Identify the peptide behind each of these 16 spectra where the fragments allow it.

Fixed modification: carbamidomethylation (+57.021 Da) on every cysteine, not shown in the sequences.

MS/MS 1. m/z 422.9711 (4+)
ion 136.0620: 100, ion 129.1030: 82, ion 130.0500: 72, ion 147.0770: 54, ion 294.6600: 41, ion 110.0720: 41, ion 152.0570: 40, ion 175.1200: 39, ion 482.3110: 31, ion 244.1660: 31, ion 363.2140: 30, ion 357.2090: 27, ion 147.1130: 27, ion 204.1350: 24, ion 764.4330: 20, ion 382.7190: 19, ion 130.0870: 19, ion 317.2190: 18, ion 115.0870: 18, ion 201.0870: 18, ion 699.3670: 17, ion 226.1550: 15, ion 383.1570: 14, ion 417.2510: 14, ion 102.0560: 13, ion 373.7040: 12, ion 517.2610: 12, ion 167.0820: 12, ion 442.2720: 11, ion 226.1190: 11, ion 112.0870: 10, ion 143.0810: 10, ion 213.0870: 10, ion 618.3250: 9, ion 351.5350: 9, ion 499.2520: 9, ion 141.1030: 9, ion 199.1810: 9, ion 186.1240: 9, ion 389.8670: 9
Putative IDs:
1) ATKDTVAAPS[Phospho]PKPTPK, probability 85%
Modifications: phosphorylation on S10
Chemical formula: C71H122N19O26P
Matched intensity: 22%
From protein: RRM domain-containing protein (NCU08518, Q7SBX5)
Measured neutral mass: 1687.855 Da
Assignments: 129.10 is y1-H2O; 130.09 is y1-NH3; 147.11 is y1; 226.16 is y2-H2O; 244.17 is y2; 417.25 is y8-H3PO4^2; 442.27 is y4; 499.25 is b5-H2O; 517.26 is b5

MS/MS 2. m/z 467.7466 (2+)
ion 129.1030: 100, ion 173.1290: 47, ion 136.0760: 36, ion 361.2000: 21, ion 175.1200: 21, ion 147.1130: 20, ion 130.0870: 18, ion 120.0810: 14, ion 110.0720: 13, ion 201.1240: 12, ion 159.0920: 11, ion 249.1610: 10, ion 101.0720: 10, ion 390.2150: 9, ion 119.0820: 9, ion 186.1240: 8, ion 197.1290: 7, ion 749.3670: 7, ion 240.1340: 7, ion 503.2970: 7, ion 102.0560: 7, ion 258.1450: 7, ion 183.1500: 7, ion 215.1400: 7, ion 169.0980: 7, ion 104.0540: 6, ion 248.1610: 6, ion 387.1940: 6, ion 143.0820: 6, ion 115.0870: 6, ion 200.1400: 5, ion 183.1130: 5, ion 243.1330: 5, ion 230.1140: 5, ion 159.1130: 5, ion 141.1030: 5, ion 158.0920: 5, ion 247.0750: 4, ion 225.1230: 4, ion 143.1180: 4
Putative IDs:
1) GKDMLGWK, probability 99%
Modifications: none
Chemical formula: C42H67N11O11S
Matched intensity: 39%
From protein: Isoleucine--tRNA ligase, cytoplasmic (NCU03575, Q1K4T0)
Measured neutral mass: 933.479 Da
Assignments: 104.05 is immonium M; 129.10 is y1-H2O; 130.09 is y1-NH3; 147.11 is y1; 159.09 is immonium W; 169.10 is b2-NH3; 186.12 is b2; 390.22 is y3; 503.30 is y4; 749.37 is y6

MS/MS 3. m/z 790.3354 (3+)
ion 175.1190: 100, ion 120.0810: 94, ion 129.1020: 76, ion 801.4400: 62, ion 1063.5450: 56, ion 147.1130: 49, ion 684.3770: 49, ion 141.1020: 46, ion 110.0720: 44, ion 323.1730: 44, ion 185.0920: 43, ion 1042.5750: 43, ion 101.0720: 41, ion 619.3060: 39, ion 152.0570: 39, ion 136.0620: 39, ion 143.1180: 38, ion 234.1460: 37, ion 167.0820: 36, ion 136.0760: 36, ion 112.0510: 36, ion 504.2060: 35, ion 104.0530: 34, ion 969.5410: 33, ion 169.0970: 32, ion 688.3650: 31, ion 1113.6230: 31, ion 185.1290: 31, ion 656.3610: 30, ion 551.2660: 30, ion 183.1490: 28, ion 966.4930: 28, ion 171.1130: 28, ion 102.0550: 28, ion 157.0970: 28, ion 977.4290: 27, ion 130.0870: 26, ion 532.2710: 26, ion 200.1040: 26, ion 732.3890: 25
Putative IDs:
1) RMS[Phospho]M[Oxidation]PLEAMSGTEAMVTTDSK, probability 30%
2) RM[Oxidation]S[Phospho]MPLEAMSGTEAMVTTDSK, probability 25%
Too few site-determining ions to place the modification firmly.
Measured neutral mass: 2367.984 Da
Assignments for the first candidate: 102.06 is immonium E; 104.05 is immonium M; 129.10 is y1-H2O; 130.09 is y1-NH3; 147.11 is y1; 234.15 is y2; 504.21 is b4-H3PO4; 551.27 is y5

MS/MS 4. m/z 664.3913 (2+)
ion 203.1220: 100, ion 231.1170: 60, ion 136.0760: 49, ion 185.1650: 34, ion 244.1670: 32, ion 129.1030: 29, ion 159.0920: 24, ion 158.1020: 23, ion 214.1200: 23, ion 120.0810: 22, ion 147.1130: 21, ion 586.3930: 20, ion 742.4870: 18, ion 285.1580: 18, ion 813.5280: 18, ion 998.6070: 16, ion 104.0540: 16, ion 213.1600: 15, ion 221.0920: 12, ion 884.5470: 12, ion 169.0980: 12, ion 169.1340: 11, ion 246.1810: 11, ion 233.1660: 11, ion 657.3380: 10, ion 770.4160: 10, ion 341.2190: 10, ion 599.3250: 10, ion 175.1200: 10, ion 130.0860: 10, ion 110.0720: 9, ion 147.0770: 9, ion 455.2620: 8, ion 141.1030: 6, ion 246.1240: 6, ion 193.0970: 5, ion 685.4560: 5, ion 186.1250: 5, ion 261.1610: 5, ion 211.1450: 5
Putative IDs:
1) MVVNAAGVGGLIVK, probability 99%
Modifications: none
Chemical formula: C59H106N16O16S
Matched intensity: 60%
From protein: rRNA biogenesis protein RRP5 (NCU06272, Q7SB69)
Measured neutral mass: 1326.768 Da
Assignments: 104.05 is immonium M; 129.10 is y1-H2O; 130.09 is y1-NH3; 147.11 is y1; 185.17 is int IV-CO; 186.13 is int VN-CO; 203.12 is a2; 213.16 is int IV; 214.12 is int VN; 231.12 is b2; 246.18 is y2; 285.16 is int VNA; 341.22 is int GGLI; 586.39 is y6; 685.46 is y7; 742.49 is y8; 813.53 is y9; 884.55 is y10; 998.61 is y11

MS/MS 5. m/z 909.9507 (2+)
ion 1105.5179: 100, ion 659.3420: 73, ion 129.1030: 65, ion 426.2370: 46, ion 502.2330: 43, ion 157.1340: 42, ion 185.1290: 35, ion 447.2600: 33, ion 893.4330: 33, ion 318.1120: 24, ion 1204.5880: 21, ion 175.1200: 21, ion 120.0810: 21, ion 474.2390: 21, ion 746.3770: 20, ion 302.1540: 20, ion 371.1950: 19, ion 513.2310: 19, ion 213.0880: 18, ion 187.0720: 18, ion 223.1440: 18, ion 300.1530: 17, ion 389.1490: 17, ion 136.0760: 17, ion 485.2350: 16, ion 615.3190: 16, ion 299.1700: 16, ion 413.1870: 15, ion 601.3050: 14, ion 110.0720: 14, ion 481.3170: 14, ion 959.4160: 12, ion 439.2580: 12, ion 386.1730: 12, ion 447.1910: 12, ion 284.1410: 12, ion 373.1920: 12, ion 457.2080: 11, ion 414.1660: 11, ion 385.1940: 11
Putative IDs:
1) ALEGMIVPDFSPDSNVK, probability 99%
Modifications: none
Chemical formula: C80H127N19O27S
Matched intensity: 68%
From protein: Ubiquitin-activating enzyme E1 1 (NCU04370, Q7RWR0)
Measured neutral mass: 1817.887 Da
Assignments: 120.08 is immonium F; 129.10 is y1-H2O; 157.13 is a2; 185.13 is b2; 187.07 is int EG; 213.09 is int PD; 302.15 is int GMI; 318.11 is int EGM; 371.20 is b4; 414.17 is int PDSN; 447.19 is int PDFS; 447.26 is y4; 474.24 is a5; 502.23 is b5; 513.23 is int PDSNV; 615.32 is b6; 659.34 is y6; 746.38 is y7; 893.43 is y8; 1105.52 is y10; 1204.59 is y11

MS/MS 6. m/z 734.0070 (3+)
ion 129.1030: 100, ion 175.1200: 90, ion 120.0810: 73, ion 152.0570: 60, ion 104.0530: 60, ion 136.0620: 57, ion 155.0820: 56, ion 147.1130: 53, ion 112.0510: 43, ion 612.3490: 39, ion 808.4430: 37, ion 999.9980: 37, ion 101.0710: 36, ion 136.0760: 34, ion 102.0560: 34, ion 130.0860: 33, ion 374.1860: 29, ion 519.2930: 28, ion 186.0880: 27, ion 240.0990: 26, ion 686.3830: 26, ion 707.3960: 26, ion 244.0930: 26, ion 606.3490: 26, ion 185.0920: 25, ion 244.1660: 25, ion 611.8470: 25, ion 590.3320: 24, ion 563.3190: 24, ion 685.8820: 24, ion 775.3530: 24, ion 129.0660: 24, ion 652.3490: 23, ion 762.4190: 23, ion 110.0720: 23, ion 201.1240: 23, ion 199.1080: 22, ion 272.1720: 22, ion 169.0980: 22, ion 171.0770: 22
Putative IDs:
1) MS[Phospho]TTNIDRPAEAAATASGTVR, probability 25%
2) MSTT[Phospho]NIDRPAEAAATASGTVR, probability 15%
3) MST[Phospho]TNIDRPAEAAATASGTVR, probability 15%
Too few site-determining ions to place the modification firmly.
Measured neutral mass: 2198.999 Da
Assignments for the first candidate: 102.06 is immonium E; 104.05 is immonium M; 175.12 is y1; 519.29 is y5; 590.33 is y6; 762.42 is y8

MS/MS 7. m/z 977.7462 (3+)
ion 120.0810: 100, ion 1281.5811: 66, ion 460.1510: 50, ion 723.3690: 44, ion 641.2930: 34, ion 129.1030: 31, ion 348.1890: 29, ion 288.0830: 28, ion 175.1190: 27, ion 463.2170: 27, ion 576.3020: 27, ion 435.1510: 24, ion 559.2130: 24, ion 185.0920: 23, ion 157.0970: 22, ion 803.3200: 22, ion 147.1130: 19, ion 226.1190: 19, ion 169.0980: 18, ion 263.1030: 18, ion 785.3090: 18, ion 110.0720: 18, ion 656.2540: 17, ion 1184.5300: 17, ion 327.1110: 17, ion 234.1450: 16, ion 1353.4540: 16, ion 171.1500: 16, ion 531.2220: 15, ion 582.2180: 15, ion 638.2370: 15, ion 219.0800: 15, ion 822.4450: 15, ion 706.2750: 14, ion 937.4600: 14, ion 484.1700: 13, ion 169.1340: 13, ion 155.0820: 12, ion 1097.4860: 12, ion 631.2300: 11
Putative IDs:
1) T[Phospho]ASSDTEFFDGDVVVPSCDVFLDNSK, probability 40%
2) TASS[Phospho]DTEFFDGDVVVPSCDVFLDNSK, probability 20%
3) TAS[Phospho]SDTEFFDGDVVVPSCDVFLDNSK, probability 20%
4) TASSDT[Phospho]EFFDGDVVVPSCDVFLDNSK, probability 10%
Too few site-determining ions to place the modification firmly.
From protein: Choline kinase N-terminal domain-containing protein (NCU03176, V5IPH7)
Measured neutral mass: 2930.217 Da
Assignments for the first candidate: 120.08 is immonium F; 129.10 is y1-H2O; 147.11 is y1; 155.08 is b2-H3PO4; 157.10 is int PS-CO; 185.09 is int PS; 234.15 is y2; 263.10 is int FD; 288.08 is int DGD; 348.19 is y3; 435.15 is int FDGD; 460.15 is int PSCD; 463.22 is y4; 576.30 is y5; 641.29 is y11^2; 723.37 is y6; 822.45 is y7; 937.46 is y8; 1097.49 is y9; 1184.53 is y10; 1281.58 is y11; 1353.45 is b12

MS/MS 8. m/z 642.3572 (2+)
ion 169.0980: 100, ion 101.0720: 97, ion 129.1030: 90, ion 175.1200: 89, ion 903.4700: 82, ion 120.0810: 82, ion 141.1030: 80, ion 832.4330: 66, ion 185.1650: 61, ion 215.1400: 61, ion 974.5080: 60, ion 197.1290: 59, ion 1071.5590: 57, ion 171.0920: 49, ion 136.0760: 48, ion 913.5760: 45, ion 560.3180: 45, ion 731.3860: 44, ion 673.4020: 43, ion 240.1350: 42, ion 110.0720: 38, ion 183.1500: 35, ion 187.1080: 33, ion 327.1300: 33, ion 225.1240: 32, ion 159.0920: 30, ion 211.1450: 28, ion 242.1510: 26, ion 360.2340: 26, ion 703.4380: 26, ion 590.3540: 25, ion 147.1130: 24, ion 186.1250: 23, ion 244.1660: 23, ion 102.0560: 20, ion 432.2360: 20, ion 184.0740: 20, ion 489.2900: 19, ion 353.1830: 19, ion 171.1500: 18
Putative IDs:
1) VIPAATGLEWAR, probability 99%
Modifications: none
Chemical formula: C59H94N16O16
Matched intensity: 31%
From protein: GTPase Ras2p (NCU06111, Q7S5H7)
Measured neutral mass: 1282.700 Da
Assignments: 102.06 is immonium E; 159.09 is immonium W; 175.12 is y1; 185.17 is a2; 240.14 is int PAA; 432.24 is y3; 731.39 is y6; 832.43 is y7; 903.47 is y8; 974.51 is y9; 1071.56 is y10

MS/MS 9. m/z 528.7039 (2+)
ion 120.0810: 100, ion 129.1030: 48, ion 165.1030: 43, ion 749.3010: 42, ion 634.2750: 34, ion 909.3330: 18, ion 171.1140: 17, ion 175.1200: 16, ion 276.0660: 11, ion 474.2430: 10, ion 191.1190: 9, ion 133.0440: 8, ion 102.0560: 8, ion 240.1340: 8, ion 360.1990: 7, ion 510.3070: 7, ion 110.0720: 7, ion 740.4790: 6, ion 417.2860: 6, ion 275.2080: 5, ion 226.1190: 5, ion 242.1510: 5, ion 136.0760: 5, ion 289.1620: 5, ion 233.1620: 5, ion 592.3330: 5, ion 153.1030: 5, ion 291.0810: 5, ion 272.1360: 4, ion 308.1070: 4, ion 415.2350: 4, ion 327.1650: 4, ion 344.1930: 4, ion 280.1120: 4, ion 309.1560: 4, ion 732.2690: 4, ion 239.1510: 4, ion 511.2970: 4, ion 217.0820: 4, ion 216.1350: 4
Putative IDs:
1) FCDCNANR, probability 99%
Modifications: only the fixed ones
Chemical formula: C40H61N15O15S2
Matched intensity: 54%
From protein: Eukaryotic translation initiation factor 3 subunit K (NCU09707, Q7S2R9)
Measured neutral mass: 1055.393 Da
Assignments: 120.08 is immonium F; 133.04 is immonium C(cam); 175.12 is y1; 272.14 is y2-NH3; 276.07 is int CD; 280.11 is a2; 289.16 is y2; 308.11 is b2; 360.20 is y3; 474.24 is y4; 634.28 is y5; 732.27 is y6-NH3; 749.30 is y6; 909.33 is y7

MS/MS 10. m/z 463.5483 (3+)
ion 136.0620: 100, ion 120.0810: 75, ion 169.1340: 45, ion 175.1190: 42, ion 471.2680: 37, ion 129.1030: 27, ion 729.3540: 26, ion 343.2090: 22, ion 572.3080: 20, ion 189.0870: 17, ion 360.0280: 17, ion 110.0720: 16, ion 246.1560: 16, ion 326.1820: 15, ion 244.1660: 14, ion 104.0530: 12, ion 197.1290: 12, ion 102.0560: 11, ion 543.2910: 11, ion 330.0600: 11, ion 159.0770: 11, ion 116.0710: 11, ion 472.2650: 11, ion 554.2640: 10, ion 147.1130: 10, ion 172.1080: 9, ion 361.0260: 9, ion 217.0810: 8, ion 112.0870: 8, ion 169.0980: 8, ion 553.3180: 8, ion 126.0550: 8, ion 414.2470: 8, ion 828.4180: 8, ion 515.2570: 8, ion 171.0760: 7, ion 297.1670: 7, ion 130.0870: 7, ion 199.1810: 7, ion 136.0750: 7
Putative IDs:
1) RGTSTS[Phospho]FTGAPAR, probability 40%
2) RGTST[Phospho]SFTGAPAR, probability 20%
3) RGTS[Phospho]TSFTGAPAR, probability 20%
4) RGT[Phospho]STSFTGAPAR, probability 15%
Too few site-determining ions to place the modification firmly.
From protein: Myb-like domain-containing protein (NCU01991, Q7SFP0)
Measured neutral mass: 1387.623 Da
Assignments for the first candidate: 112.09 is immonium R-NH3; 120.08 is immonium F; 172.11 is y3^2; 175.12 is y1; 246.16 is y2; 297.17 is b3-H2O; 326.18 is y3-NH3; 343.21 is y3; 414.25 is y4; 471.27 is y5

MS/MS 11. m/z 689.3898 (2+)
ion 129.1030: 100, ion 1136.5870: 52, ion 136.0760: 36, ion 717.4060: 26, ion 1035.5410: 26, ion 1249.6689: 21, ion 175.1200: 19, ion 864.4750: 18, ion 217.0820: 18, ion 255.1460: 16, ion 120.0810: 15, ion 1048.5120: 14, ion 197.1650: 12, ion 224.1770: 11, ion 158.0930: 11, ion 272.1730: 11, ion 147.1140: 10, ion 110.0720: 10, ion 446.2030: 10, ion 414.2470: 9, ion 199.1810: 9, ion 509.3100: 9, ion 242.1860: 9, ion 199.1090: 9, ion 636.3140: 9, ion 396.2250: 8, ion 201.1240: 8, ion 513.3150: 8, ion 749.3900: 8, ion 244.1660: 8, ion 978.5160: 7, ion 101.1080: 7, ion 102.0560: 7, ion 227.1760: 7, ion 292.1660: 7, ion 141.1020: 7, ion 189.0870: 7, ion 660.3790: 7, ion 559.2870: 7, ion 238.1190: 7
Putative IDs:
1) KLTGNFGFVAAPR, probability 90%
Modifications: none
Chemical formula: C64H100N18O16
Matched intensity: 46%
From protein: 3'(2'),5'-bisphosphate nucleotidase (NCU05342, Q1K8M2)
Measured neutral mass: 1376.765 Da
Assignments: 101.11 is a1; 120.08 is immonium F; 158.09 is y1-NH3; 175.12 is y1; 224.18 is b2-H2O; 242.19 is b2; 255.15 is y2-NH3; 272.17 is y2; 414.25 is y4; 513.32 is y5; 660.38 is y6; 717.41 is y7; 864.48 is y8; 978.52 is y9; 1035.54 is y10; 1136.59 is y11; 1249.67 is y12

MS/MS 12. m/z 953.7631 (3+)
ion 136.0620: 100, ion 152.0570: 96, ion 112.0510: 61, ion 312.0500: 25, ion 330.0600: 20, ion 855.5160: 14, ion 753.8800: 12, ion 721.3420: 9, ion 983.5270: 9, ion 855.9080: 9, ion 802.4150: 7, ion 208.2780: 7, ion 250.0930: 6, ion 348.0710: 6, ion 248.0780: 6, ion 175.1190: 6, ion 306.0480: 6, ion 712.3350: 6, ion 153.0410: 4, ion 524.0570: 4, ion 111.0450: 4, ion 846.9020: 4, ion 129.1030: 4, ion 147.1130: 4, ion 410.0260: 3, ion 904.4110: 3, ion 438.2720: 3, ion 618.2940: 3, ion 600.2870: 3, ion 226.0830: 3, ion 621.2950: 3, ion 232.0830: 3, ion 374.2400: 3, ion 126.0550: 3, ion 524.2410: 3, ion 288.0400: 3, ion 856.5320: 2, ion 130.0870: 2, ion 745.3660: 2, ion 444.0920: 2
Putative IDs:
1) T[Phospho]M[Oxidation]THTATSNTNPPPSNQPQQQQGGIK, probability 15%
2) TM[Oxidation]THT[Phospho]ATSNTNPPPSNQPQQQQGGIK, probability 10%
3) TM[Oxidation]THTATSNT[Phospho]NPPPSNQPQQQQGGIK, probability 10%
4) TM[Oxidation]THTATS[Phospho]NTNPPPSNQPQQQQGGIK, probability 10%
Too few site-determining ions to place the modification firmly.
Measured neutral mass: 2858.267 Da
Assignments for the first candidate: 129.10 is y1-H2O; 130.09 is y1-NH3; 147.11 is y1; 374.24 is y4; 753.88 is y14^2; 802.42 is y15^2; 983.53 is y9

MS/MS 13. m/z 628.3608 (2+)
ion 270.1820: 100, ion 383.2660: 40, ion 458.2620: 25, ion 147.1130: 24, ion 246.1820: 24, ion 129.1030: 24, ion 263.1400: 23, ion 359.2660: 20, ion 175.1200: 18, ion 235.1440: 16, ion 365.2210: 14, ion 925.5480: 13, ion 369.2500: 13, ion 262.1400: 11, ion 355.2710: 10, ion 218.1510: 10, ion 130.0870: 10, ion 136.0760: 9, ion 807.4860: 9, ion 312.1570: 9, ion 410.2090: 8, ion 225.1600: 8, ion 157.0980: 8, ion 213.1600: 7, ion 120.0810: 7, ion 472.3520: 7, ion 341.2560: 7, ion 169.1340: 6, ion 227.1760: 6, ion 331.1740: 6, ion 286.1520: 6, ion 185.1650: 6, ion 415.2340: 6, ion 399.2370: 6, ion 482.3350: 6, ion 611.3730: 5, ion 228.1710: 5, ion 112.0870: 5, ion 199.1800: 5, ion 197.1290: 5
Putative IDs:
1) SSRPAVVELAAR, probability 60%
Measured neutral mass: 1254.707 Da
Assignments: 112.09 is immonium R-NH3; 175.12 is y1; 331.17 is b3; 410.21 is b4-H2O; 925.55 is y9

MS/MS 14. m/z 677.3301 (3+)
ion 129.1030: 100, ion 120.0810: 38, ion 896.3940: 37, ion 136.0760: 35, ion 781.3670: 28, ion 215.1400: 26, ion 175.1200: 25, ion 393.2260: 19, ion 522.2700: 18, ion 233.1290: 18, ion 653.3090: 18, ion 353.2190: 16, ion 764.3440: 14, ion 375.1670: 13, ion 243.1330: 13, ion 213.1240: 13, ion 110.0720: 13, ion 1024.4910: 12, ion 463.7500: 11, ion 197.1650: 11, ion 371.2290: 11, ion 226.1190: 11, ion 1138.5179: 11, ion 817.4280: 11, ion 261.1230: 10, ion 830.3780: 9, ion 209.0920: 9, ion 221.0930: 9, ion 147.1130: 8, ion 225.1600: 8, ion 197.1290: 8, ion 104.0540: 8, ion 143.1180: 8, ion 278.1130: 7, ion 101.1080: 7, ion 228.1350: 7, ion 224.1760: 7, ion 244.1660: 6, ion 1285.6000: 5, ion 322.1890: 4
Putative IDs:
1) KLEPYNFNKDQMEAFR, probability 99%
Modifications: none
Chemical formula: C91H136N24O27S
Matched intensity: 63%
From protein: ATP-dependent RNA helicase dbp-9 (dbp-9, Q7S6F3)
Measured neutral mass: 2028.968 Da
Assignments: 101.11 is a1; 104.05 is immonium M; 120.08 is immonium F; 136.08 is immonium Y; 175.12 is y1; 215.14 is int LE-CO; 224.18 is b2-H2O; 225.16 is b2-NH3; 233.13 is int PY-CO; 243.13 is int LE; 261.12 is int PY; 278.11 is int YN; 322.19 is y2; 353.22 is b3-H2O; 371.23 is b3; 375.17 is int PYN; 393.23 is y3; 522.27 is y4; 653.31 is y5; 764.34 is y6-NH3; 781.37 is y6; 830.38 is y13^2; 896.39 is y7; 1024.49 is y8; 1285.60 is y10

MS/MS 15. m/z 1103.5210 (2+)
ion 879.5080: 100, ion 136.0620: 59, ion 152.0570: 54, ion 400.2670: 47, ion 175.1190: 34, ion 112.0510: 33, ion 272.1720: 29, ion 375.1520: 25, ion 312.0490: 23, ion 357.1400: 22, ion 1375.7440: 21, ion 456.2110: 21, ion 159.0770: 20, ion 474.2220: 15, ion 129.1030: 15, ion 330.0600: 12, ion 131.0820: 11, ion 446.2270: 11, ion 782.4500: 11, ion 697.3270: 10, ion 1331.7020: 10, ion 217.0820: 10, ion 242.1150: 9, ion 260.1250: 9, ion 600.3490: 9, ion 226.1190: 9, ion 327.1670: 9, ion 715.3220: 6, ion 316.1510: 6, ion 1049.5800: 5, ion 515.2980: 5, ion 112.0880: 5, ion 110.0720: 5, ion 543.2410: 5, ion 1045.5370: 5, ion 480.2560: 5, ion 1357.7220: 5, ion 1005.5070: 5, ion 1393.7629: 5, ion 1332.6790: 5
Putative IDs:
1) SATDVSTAPTQTS[Phospho]PPGLDKPR, probability 90%
Modifications: phosphorylation on S13
Chemical formula: C89H149N26O37P
Matched intensity: 62%
From protein: RRM domain-containing protein (NCU07883, Q7SB10)
Measured neutral mass: 2205.027 Da
Assignments: 112.09 is immonium R-NH3; 131.08 is a2; 159.08 is b2; 175.12 is y1; 217.08 is int TD; 242.12 is b3-H2O; 260.13 is b3; 272.17 is y2; 316.15 is int TDV; 327.17 is int PTQ; 357.14 is b4-H2O; 375.15 is b4; 400.27 is y3; 446.23 is a5; 456.21 is b5-H2O; 474.22 is b5; 515.30 is y4; 543.24 is b6-H2O; 715.32 is b8-H2O; 782.45 is y7; 879.51 is y8; 1049.58 is y10-H3PO4; 1375.74 is y13-H3PO4

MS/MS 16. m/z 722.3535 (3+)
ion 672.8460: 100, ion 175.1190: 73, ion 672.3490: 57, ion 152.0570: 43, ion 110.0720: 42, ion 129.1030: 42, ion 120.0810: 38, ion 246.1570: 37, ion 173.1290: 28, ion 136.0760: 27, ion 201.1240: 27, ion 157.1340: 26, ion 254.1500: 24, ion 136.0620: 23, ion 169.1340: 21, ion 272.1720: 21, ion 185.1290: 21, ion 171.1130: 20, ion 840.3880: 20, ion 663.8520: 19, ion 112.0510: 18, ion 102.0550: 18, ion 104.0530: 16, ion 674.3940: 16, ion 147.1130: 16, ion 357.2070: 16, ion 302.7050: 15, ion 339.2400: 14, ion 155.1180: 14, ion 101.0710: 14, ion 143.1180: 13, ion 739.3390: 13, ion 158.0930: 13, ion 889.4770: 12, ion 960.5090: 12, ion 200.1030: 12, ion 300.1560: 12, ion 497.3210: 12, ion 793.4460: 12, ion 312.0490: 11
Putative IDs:
1) VAVVSEQS[Phospho]EPVASQTVLDAR, probability 50%
2) VAVVS[Phospho]EQSEPVASQTVLDAR, probability 40%
Too few site-determining ions to place the modification firmly.
From protein: Sulfite reductase [NADPH] subunit beta (cys-4, Q7S8U6)
Measured neutral mass: 2164.039 Da
Assignments for the first candidate: 101.07 is immonium Q; 102.06 is immonium E; 143.12 is a2; 158.09 is y1-NH3; 171.11 is b2; 175.12 is y1; 246.16 is y2; 889.48 is y8; 960.51 is y9

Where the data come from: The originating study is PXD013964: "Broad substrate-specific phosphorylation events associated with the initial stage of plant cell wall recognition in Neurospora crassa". Sampled organism(s): Neurospora crassa. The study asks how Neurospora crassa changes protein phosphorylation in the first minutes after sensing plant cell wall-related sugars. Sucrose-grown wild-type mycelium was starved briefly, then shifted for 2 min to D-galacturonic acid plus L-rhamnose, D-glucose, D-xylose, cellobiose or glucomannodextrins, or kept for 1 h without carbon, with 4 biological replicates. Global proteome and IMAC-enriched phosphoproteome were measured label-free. Digestion protease: trypsin. These spectra were measured on Q Exactive.